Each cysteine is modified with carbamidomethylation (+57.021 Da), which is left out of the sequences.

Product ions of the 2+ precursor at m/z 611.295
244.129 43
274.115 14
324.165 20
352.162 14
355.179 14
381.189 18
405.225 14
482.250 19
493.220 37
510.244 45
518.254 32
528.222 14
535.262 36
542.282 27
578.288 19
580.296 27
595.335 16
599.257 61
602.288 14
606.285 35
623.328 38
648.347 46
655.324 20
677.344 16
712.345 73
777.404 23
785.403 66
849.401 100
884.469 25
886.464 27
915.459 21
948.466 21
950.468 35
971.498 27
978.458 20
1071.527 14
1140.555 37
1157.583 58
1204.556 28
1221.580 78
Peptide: WSVHIAM(ox)HPQ, firm, 99%
Intensity explained: 70%
Backbone bonds with an ion: 8 of 9
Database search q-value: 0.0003
Organism: Mus musculus
Precursor neutral mass: 1220.575 Da
Stretches of unproven order: P9-Q10
Marked peaks: y2 (244.129), b2 (274.115), internal SVH (324.165), b3-H2O (355.179), y3 (381.189), a4 (482.250), b4 (510.244), y9²⁺ (518.254), y4 (528.222), y5-CH4SO (535.262), a5 (595.335), y5 (599.257), precursor-H2O²⁺ (602.288), b5 (623.328), y6-CH4SO (648.347), y6 (712.345), b7-CH4SO (777.404), y7-CH4SO (785.403), y7 (849.401), y8-CH4SO (884.469), y8 (948.466), a8 (950.468), y9-CH4SO (971.498), b8 (978.458), precursor (1221.580)

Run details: Organism(s): Mus musculus. Sample conditions: treatment: proximity-dependent biotinylation of Lima1 interactors; extract: anti-biotin antibody enrichment of biotinylated peptides. Proteins were proteolysed with trypsin. Instrument: timsTOF Pro. The software merged each recognised isotope cluster into one peak at charge 1.